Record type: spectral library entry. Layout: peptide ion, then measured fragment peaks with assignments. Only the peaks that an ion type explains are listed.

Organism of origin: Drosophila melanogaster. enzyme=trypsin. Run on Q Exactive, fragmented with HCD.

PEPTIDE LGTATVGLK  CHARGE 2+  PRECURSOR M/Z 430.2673
129.102 46 y1-H2O+
130.087 26 y1-NH3+
143.118 29 a2+
145.097 16 internal-TA-CO
147.113 47 y1+
155.081 5 internal-TA-H2O
159.077 9 internal-GT
171.113 42 b2+
173.094 9 internal-TA
173.129 10 internal-TV-CO
183.113 5 internal-TV-H2O
201.124 10 internal-TV
242.186 5 y2-H2O+
254.149 12 b3-H2O+
256.129 7 internal-TAT-H2O
258.145 11 internal-TVG
260.196 16 y2+
272.160 10 b3+
274.139 4 internal-TAT
317.219 65 y3+
329.181 9 internal-ATVG
331.162 7 internal-GTAT
336.209 12 y7-H2O++
364.719 50 y8-H2O++
371.228 4 internal-TVGL
416.287 33 y4+
421.259 8 prec-H2O++
517.336 49 y5+
525.303 5 b6-H2O+
570.359 4 y6-H2O+
582.325 15 b7-H2O+
588.372 41 y6+
689.418 40 y7+
728.431 53 y8-H2O+
746.440 100 y8+
Confidence in the match: 99%

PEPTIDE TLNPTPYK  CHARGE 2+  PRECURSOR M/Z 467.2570
129.102 53 y1-H2O+
130.086 74 y1-NH3+
136.076 24 imm. Y
147.113 49 y1+
187.144 100 a2+
197.128 14 b2-H2O+
215.139 44 b2+
310.178 9 y2+
407.229 38 y3+
605.330 13 y5+
719.374 16 y6+
Confidence in the match: 99%

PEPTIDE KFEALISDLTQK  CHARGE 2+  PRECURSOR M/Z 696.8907
101.071 12 imm. Q
101.108 6 a1+
102.055 15 imm. E
120.081 27 imm. F
129.102 100 y1-H2O+
130.086 19 y1-NH3+
147.113 29 y1+
257.161 7 y2-H2O+
275.170 9 y2+
276.170 7 b2+
348.155 7 internal-FEA
376.219 13 y3+
476.251 6 b4+
489.303 9 y4+
589.335 9 b5+
691.362 19 y6+
702.421 6 b6+
804.446 14 y7+
904.479 8 b8+
917.531 8 y8+
988.570 11 y9+
1117.609 17 y10+
1264.678 11 y11+
Confidence in the match: 99%